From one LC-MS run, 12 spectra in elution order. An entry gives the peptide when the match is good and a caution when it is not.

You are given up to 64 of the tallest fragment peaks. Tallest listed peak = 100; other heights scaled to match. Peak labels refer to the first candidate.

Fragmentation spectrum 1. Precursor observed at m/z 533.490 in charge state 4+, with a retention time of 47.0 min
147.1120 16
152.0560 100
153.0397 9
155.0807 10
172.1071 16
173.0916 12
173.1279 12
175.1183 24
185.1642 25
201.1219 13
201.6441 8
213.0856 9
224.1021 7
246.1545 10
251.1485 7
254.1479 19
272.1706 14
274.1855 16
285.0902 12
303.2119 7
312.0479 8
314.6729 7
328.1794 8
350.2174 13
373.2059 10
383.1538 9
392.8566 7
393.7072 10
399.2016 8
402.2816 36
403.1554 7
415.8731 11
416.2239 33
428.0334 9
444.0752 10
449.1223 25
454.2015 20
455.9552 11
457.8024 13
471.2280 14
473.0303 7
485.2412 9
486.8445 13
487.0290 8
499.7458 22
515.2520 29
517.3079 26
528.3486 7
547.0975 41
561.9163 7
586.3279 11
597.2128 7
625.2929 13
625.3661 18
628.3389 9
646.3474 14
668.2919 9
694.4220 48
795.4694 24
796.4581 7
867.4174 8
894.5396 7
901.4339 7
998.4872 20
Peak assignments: {"y1": 147.1120, "a2": 185.1642, "y3^2+": 201.6441, "y2": 303.2119, "y5-H2O^2+": 314.6729, "b3": 350.2174, "y7-H3PO4^2+": 393.7072, "y3": 402.2816, "y9-H3PO4^2+": 499.7458, "y4": 517.3079, "y5-H2O": 628.3389, "y5": 646.3474, "y8-H3PO4": 901.4339, "y9-H3PO4": 998.4872}
Call: VLHAQC[Carbamidomethyl]HSTPDS[Phospho]AEDVRK selected as M+1
P(correct): 0.90

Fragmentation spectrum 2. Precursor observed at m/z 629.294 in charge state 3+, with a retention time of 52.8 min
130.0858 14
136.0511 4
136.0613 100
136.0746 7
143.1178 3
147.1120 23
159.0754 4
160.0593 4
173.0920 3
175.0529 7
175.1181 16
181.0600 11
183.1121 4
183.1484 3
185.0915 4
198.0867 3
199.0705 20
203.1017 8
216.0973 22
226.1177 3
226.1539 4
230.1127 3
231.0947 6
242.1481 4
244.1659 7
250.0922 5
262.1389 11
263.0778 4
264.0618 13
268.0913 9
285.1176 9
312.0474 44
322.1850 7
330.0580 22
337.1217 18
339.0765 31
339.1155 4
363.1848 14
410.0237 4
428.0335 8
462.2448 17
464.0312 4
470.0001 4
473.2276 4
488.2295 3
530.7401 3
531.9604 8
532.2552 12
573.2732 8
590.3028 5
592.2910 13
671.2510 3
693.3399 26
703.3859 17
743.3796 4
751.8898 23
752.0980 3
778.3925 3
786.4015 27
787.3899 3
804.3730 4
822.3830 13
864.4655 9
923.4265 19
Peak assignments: {"y1-NH3": 130.0858, "y1": 147.1120, "y3-H2O^2+": 173.0920, "b2-H2O": 198.0867, "b2-NH3": 199.0705, "b2": 216.0973, "y2": 262.1389, "b3-H3PO4": 285.1176, "y3": 363.1848, "y4-H2O": 473.2276, "y5": 592.2910, "y6": 693.3399, "y14-NH3^2+": 743.3796, "y14^2+": 751.8898, "y15-H3PO4^2+": 786.4015, "y7-H2O": 804.3730, "y7": 822.3830, "b9-H3PO4": 864.4655, "y8": 923.4265}
Call: SQS[Phospho]PLRGGVTETTQTDK selected as M+1
P(correct): 0.99

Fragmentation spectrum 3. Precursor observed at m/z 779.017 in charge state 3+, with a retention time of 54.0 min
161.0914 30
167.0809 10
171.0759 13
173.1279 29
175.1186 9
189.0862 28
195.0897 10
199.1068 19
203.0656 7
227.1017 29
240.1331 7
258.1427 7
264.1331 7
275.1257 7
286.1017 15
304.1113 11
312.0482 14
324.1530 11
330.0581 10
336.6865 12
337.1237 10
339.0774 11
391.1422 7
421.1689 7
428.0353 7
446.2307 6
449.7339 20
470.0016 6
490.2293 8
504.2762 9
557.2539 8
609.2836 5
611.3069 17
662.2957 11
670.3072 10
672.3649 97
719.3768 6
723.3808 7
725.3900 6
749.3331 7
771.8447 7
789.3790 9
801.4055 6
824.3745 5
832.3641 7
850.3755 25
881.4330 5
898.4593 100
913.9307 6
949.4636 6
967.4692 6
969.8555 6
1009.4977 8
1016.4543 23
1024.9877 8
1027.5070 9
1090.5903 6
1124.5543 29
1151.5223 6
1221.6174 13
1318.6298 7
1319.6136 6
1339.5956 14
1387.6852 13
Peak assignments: {"a2": 161.0914, "b2-H2O": 171.0759, "b2": 189.0862, "internal TP": 199.1068, "internal SN[Deamidated]": 203.0656, "internal PE": 227.1017, "y2-NH3": 258.1427, "b3-H2O": 286.1017, "b3": 304.1113, "internal PPE": 324.1530, "y7^2+": 336.6865, "b4": 391.1422, "y9^2+": 449.7339, "y5": 504.2762, "b11-H3PO4^2+": 557.2539, "y12^2+": 611.3069, "b13-H3PO4^2+": 670.3072, "y7": 672.3649, "b7": 749.3331, "y8": 801.4055, "b8-H2O": 832.3641, "b8": 850.3755, "y9-NH3": 881.4330, "y9": 898.4593, "y19-H3PO4^2+": 967.4692, "y10-H2O": 1009.4977, "y19^2+": 1016.4543, "y20-H3PO4^2+": 1024.9877, "y10": 1027.5070, "y11": 1124.5543, "y12": 1221.6174, "b13-H3PO4": 1339.5956, "y14-H3PO4": 1387.6852}
Call: TSN[Deamidated]STEKTPS[Phospho]PPEPEPAGTAQK
P(correct): 0.90

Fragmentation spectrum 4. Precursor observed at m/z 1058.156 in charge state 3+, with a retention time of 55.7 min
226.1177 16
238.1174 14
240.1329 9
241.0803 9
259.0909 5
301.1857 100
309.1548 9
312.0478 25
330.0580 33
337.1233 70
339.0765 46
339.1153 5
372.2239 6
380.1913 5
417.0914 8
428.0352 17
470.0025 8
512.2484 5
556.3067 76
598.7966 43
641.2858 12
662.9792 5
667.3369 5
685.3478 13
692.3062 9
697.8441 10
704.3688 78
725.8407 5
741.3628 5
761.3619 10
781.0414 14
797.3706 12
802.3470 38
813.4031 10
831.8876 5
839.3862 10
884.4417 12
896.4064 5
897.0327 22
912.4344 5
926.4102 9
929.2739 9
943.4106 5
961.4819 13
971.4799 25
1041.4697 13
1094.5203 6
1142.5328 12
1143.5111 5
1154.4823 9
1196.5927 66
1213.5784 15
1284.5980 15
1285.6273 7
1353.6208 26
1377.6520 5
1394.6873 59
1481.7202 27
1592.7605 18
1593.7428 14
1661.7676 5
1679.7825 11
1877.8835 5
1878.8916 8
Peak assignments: {"internal PQ": 226.1177, "internal PAA": 240.1329, "internal EE-H2O": 241.0803, "internal EE": 259.0909, "y3": 301.1857, "y4": 372.2239, "b10-H2O^2+": 512.2484, "y6": 556.3067, "y12^2+": 598.7966, "internal PQSAQE": 641.2858, "y7-H2O": 667.3369, "y7": 685.3478, "y14^2+": 697.8441, "b15-H3PO4^2+": 725.8407, "y15^2+": 741.3628, "b16-H3PO4^2+": 761.3619, "y8": 813.4031, "y9": 884.4417, "b9": 912.4344, "y10": 971.4799, "b10": 1041.4697, "b11": 1142.5328, "y12": 1196.5927, "b12": 1213.5784, "b13": 1284.5980, "b14-H3PO4": 1353.6208, "y14-NH3": 1377.6520, "y14": 1394.6873, "y15": 1481.7202, "b17-H3PO4": 1592.7605, "b18-H3PO4": 1679.7825, "b20-H3PO4": 1877.8835, "b20-H3PO4 iso1": 1878.8916}
Call: AKPAAQSEEETAAS[Phospho]PAASPTPQSAQEPSAPGK selected as M+1
P(correct): 0.99

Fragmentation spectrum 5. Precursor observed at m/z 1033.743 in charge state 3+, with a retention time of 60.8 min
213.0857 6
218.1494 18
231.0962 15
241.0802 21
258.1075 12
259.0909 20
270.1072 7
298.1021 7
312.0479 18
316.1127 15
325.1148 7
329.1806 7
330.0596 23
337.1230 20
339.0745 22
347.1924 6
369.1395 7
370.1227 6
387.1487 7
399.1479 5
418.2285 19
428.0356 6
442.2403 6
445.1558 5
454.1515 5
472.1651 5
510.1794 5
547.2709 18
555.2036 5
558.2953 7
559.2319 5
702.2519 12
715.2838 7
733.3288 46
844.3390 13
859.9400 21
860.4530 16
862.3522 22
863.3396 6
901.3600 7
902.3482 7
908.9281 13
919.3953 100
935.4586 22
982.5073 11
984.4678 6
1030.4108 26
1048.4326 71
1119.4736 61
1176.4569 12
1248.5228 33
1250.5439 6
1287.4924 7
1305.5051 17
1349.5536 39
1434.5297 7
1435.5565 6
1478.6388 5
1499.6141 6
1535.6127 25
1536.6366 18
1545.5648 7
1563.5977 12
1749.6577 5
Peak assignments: {"internal ET-H2O": 213.0857, "y2": 218.1494, "internal ET": 231.0962, "internal EE-H2O": 241.0802, "internal EQ": 258.1075, "internal EE": 259.0909, "internal EGE-H2O": 298.1021, "internal EGE": 316.1127, "y3-H2O": 329.1806, "y3": 347.1924, "internal EQE-H2O": 369.1395, "internal EQE": 387.1487, "y4": 418.2285, "internal EEEG": 445.1558, "b5-H2O": 472.1651, "y5": 547.2709, "b7-H2O": 715.2838, "y7": 733.3288, "b8-H2O": 844.3390, "b8": 862.3522, "b9-H2O": 901.3600, "b9-NH3": 902.3482, "y9": 919.3953, "b10-H2O": 1030.4108, "y10": 1048.4326, "y11": 1119.4736, "b11": 1176.4569, "y12": 1248.5228, "b12-H2O": 1287.4924, "b12": 1305.5051, "y13": 1349.5536, "b13": 1434.5297, "y14": 1478.6388, "y15": 1535.6127, "b14-H2O": 1545.5648, "b14": 1563.5977, "b16": 1749.6577}
Call: EGSSEKDEGEQEEEGETEAEGEGEEAEAK selected as M+1
P(correct): 0.99

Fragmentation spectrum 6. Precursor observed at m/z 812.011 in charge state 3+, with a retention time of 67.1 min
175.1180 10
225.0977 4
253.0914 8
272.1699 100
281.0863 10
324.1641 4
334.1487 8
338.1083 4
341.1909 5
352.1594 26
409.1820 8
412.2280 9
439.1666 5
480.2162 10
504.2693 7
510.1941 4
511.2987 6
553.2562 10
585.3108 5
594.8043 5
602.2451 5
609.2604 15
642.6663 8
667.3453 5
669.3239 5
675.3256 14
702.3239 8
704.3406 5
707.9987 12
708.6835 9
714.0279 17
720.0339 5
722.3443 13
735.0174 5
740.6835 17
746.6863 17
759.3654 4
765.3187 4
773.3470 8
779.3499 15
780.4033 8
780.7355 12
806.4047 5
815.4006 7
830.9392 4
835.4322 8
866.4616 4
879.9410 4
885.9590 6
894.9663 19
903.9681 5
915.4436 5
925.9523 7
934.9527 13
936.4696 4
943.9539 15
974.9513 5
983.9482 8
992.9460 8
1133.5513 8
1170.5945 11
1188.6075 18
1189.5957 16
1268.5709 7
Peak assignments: {"y1": 175.1180, "internal DH-CO": 225.0977, "internal DH": 253.0914, "y2": 272.1699, "a3": 324.1641, "b3-H2O": 334.1487, "internal S[Phospho]VA": 338.1083, "y3-H3PO4": 341.1909, "b3": 352.1594, "b4": 409.1820, "y4-H3PO4": 412.2280, "y3": 439.1666, "b5": 480.2162, "internal ITQS[Phospho]": 510.1941, "y5-H3PO4": 511.2987, "y10-H3PO4^2+": 553.2562, "y10^2+": 602.2451, "b6": 609.2604, "b7-H2O": 704.3406, "b7": 722.3443, "y7-H3PO4": 765.3187, "parent-H3PO4^3+": 779.3499, "b8": 835.4322, "b9": 936.4696, "y18-H3PO4^2+": 992.9460, "b11-H3PO4": 1133.5513}
Call: VDHGAEIITQS[Phospho]PSRSS[Phospho]VAS[Phospho]PR
P(correct): 0.40
Next best: VDHGAEIITQS[Phospho]PSRS[Phospho]SVAS[Phospho]PR (0.40); VDHGAEIITQS[Phospho]PS[Phospho]RSSVAS[Phospho]PR (0.15)
Too few site-determining ions to place the modification firmly.

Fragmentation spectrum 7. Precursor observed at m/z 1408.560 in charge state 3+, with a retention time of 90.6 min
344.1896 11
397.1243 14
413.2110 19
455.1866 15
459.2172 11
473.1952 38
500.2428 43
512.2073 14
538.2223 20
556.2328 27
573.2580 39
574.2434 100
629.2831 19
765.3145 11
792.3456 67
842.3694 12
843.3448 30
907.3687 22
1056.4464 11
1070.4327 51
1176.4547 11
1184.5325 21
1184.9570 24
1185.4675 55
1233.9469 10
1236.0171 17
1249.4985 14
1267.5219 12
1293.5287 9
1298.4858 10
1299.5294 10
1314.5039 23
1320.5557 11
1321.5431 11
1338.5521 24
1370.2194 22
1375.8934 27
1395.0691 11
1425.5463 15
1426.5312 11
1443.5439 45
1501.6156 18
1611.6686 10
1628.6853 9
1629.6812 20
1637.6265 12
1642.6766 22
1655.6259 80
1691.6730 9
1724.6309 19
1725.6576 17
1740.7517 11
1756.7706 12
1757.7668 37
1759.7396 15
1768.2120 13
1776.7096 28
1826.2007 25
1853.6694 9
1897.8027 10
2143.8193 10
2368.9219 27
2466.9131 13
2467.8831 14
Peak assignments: {"internal GGKT": 344.1896, "y3": 413.2110, "b5-H2O": 455.1866, "b5": 473.1952, "y4": 500.2428, "internal NYAY": 512.2073, "b6-H2O": 556.2328, "b6": 574.2434, "y5": 629.2831, "y6": 792.3456, "b9": 843.3448, "y7": 907.3687, "y8": 1070.4327, "y20-H3PO4^2+": 1184.9570, "y9": 1185.4675, "y20^2+": 1233.9469, "b23-H3PO4^2+": 1236.0171, "b12-H2O": 1249.4985, "b12": 1267.5219, "y10": 1314.5039, "b13-H2O": 1320.5557, "b13-NH3": 1321.5431, "b13": 1338.5521, "y35^3+": 1370.2194, "parent-H3PO4^3+": 1375.8934, "y11-H2O": 1425.5463, "y11-NH3": 1426.5312, "y11": 1443.5439, "b14": 1501.6156, "b15-H2O": 1611.6686, "b15": 1629.6812, "y13-H2O": 1637.6265, "y13": 1655.6259, "y14-H3PO4": 1724.6309, "b16-NH3": 1740.7517, "b16": 1757.7668, "y30-H3PO4^2+": 1776.7096, "y15-H3PO4": 1853.6694, "y20-H3PO4": 2368.9219, "y20": 2466.9131}
Call: DN[Deamidated]GGKTPGDFNYAYQKPESTTES[Phospho]PDEEDYDYESHEK
P(correct): 0.90

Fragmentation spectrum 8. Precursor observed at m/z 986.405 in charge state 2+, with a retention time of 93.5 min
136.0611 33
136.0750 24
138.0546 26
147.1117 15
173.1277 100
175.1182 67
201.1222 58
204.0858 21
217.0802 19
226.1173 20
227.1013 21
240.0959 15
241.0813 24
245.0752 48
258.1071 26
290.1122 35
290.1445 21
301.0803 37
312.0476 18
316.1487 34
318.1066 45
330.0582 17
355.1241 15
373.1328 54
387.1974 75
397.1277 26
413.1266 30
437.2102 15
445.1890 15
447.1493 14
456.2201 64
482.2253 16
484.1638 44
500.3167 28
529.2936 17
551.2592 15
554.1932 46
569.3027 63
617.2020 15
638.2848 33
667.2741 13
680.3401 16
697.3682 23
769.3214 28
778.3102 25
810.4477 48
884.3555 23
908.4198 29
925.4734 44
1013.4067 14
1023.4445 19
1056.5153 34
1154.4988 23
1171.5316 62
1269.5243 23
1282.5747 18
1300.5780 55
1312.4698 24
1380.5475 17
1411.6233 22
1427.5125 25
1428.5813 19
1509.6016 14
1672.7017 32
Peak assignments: {"a2": 173.1277, "y1": 175.1182, "b2": 201.1222, "internal DE-CO": 217.0802, "internal EQ-H2O": 240.0959, "internal DE": 245.0752, "internal EQ": 258.1071, "y2": 290.1445, "b3": 316.1487, "internal DEQ-H2O": 355.1241, "internal DEQ": 373.1328, "y3": 387.1974, "b4": 445.1890, "y4-H3PO4": 456.2201, "y4": 554.1932, "y5-H3PO4": 569.3027, "y5": 667.2741, "y6-NH3": 778.3102, "y7-H3PO4": 810.4477, "y7": 908.4198, "y8-H3PO4": 925.4734, "y8": 1023.4445, "y9-H3PO4": 1056.5153, "y10-H3PO4": 1171.5316, "y11-H3PO4": 1300.5780, "y11-H2O": 1380.5475, "y14-H3PO4": 1672.7017}
Call: TVDEQEDMDLQIS[Phospho]PDR selected as M+1
P(correct): 0.99

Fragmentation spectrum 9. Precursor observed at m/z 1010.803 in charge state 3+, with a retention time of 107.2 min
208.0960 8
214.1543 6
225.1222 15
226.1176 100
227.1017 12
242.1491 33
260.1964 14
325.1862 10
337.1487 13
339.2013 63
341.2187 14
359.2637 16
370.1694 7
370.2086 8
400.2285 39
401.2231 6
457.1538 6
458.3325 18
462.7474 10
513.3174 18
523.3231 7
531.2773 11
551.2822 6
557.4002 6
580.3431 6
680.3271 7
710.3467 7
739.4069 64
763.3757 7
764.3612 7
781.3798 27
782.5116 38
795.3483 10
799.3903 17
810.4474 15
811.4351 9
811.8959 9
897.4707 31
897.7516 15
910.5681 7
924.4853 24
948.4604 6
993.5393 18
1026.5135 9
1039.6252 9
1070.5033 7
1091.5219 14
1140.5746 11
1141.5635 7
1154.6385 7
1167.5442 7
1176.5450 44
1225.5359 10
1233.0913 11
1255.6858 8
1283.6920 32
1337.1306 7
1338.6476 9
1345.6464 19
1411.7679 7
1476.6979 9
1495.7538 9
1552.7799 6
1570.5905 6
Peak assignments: {"a2": 214.1543, "b2-NH3": 225.1222, "b2": 242.1491, "y2": 260.1964, "internal PQV": 325.1862, "b3": 339.2013, "y3": 359.2637, "internal PDED": 457.1538, "y4": 458.3325, "internal PQVVV": 523.3231, "internal PQLPD": 551.2822, "y5": 557.4002, "b5": 580.3431, "internal PQLPDE": 680.3271, "y7": 782.5116, "y8": 910.5681, "y17-H3PO4^2+": 948.4604, "y19-H3PO4^2+": 1070.5033, "y10": 1154.6385, "y21-H3PO4^2+": 1176.5450, "y21^2+": 1225.5359, "y22-H3PO4^2+": 1233.0913, "y11": 1283.6920, "y24-H3PO4^2+": 1345.6464, "y12": 1411.7679}
Call: IQPQLPDEDGNES[Phospho]DKEDEQPQVVVLK selected as M+1
P(correct): 0.99

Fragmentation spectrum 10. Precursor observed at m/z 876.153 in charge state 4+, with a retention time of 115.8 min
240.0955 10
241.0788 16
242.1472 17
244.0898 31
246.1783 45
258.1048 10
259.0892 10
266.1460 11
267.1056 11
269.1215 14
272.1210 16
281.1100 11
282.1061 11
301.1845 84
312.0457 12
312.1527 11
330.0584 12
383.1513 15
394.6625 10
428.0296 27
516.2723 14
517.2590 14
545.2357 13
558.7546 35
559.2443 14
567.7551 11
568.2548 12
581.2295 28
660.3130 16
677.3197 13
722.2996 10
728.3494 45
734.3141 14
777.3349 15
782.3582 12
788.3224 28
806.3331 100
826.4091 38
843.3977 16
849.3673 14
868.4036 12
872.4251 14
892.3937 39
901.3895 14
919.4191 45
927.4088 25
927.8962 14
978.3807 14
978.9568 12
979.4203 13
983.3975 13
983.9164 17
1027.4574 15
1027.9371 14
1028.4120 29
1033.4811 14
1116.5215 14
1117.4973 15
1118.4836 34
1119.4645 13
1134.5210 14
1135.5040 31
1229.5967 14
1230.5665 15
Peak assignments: {"internal QL": 242.1472, "internal ADG": 244.0898, "internal AAD": 258.1048, "b2": 267.1056, "internal NGP": 269.1215, "internal AEA": 272.1210, "b6-H2O^2+": 282.1061, "y3": 301.1845, "b8-H2O^2+": 394.6625, "y5": 516.2723, "b11-H2O^2+": 558.7546, "b11-NH3^2+": 559.2443, "b11^2+": 567.7551, "b11^2+ iso1": 568.2548, "b6": 581.2295, "y7": 728.3494, "b8-H2O": 788.3224, "b8": 806.3331, "y17-H3PO4^2+": 843.3977, "y17^2+": 892.3937, "b9": 919.4191, "y9-NH3": 927.4088, "y18^2+": 927.8962, "y20-H3PO4^2+": 978.9568, "y19-NH3^2+": 983.9164, "y20^2+": 1027.9371, "y22-H2O^2+": 1118.4836, "b11": 1134.5210, "b12-NH3": 1230.5665}
Call: EHAADGPQLQSLAQAEAS[Phospho]ASGN[Deamidated]LTKESPDTNGPK selected as M+1
P(correct): 0.50
Next best: EHAADGPQLQSLAQAEASASGNLTKES[Phospho]PDTNGPK selected as M+2 (0.35)

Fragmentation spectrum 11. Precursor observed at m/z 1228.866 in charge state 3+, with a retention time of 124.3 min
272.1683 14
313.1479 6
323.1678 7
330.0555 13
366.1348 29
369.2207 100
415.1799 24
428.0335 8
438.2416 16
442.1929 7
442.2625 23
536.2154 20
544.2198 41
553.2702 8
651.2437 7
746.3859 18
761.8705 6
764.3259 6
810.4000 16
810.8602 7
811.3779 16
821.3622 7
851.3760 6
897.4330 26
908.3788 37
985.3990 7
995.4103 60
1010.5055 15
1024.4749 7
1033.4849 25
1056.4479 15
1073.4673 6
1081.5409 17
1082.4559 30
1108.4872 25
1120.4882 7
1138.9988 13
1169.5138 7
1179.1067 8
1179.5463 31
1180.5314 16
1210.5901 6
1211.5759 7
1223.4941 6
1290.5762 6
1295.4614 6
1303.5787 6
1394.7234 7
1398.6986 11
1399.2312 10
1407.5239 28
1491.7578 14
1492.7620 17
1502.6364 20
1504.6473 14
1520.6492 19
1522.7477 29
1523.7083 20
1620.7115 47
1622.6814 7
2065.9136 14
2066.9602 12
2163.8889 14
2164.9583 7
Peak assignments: {"y2": 272.1683, "internal PSQ": 313.1479, "y3": 369.2207, "internal PTTD": 415.1799, "y4-H3PO4": 438.2416, "y4": 536.2154, "internal PTTDE": 544.2198, "y5-H3PO4": 553.2702, "y5": 651.2437, "y15-H3PO4^2+": 761.8705, "y6": 764.3259, "y8-H3PO4": 810.4000, "y15^2+": 810.8602, "y9-H3PO4": 897.4330, "y8": 908.3788, "y9": 995.4103, "y10-H3PO4": 1010.5055, "y20-H3PO4^2+": 1033.4849, "y20-H2O^2+": 1073.4673, "y11-H3PO4": 1081.5409, "y20^2+": 1082.4559, "y10": 1108.4872, "y21^2+": 1138.9988, "y11": 1179.5463, "y12-H3PO4": 1210.5901, "y12-H2O": 1290.5762, "b16-H2O": 1502.6364, "b16": 1520.6492, "y15-H3PO4": 1522.7477, "y15": 1620.7115, "y20-H3PO4": 2065.9136, "y20": 2163.8889}
Call: MSSASSGEEADAGNLLPTTDEPSQEALSGSLDS[Phospho]PPR selected as M+1
P(correct): 0.70
Next best: MSSASSGEEADAGN[Deamidated]LLPTTDEPSQEALSGSLDS[Phospho]PPR (0.20)
Either deamidation, or the instrument picked a heavier isotope.

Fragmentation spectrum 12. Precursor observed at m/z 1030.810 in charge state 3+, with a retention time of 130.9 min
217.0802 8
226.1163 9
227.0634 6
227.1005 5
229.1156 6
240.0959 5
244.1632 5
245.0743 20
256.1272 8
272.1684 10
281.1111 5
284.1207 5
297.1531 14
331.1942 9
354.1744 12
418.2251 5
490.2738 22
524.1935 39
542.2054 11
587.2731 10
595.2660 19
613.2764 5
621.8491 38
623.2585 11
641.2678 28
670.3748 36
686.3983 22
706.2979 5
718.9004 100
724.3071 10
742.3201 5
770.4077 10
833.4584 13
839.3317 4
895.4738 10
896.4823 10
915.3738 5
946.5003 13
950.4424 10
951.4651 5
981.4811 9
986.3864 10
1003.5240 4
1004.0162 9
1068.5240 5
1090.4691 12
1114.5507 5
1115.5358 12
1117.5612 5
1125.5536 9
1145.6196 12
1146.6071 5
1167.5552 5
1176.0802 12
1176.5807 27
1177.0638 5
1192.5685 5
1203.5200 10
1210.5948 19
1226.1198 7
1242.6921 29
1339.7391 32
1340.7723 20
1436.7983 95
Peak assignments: {"a2": 217.0802, "internal QP": 226.1163, "b2-H2O": 227.0634, "internal DL": 229.1156, "b2": 245.0743, "internal TGP": 256.1272, "internal PAQ": 297.1531, "internal GPAQ": 354.1744, "y4": 490.2738, "b5-H3PO4": 542.2054, "y11^2+": 621.8491, "b6-H3PO4": 641.2678, "y12^2+": 670.3748, "y6": 686.3983, "y13^2+": 718.9004, "b7-H3PO4": 742.3201, "y7": 833.4584, "y17^2+": 895.4738, "b9-H3PO4": 986.3864, "y19^2+": 1003.5240, "y21^2+": 1125.5536, "y22-NH3^2+": 1167.5552, "y22^2+": 1176.0802, "y22^2+ iso1": 1176.5807, "y11": 1242.6921, "y12": 1339.7391, "y13": 1436.7983}
Call: EDLS[Phospho]DVTDEDTGPAQPPPPSKFPVPAFR selected as M+1
P(correct): 0.80
Next best: EDLS[Phospho]DVTDEDTGPAQ[Deamidated]PPPPSKFPVPAFR (0.05)
Either deamidation, or the instrument picked a heavier isotope.

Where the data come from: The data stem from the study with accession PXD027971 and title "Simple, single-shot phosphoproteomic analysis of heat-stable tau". Species in the dataset: Macaca mulatta and Rattus norvegicus. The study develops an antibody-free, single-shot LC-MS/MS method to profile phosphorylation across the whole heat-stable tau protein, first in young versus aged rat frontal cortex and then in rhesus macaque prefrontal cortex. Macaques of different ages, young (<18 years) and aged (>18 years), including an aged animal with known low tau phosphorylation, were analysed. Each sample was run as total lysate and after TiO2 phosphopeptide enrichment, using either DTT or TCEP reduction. Digestion enzyme: trypsin. Instrument: Q Exactive.